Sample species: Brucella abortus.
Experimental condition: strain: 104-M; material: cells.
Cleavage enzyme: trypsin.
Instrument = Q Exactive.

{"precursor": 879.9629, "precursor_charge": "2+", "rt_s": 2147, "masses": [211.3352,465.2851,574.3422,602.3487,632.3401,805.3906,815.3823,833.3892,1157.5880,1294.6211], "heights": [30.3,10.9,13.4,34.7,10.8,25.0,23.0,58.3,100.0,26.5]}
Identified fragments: y5 = 632.3401, y10 = 1157.5880, b4 = 465.2851, b5 = 602.3487
Match: LTLHHPLEADNEITR
Conf.: weak, 60%
Lower-ranked matches: none close
Observed mass: 1757.911 Da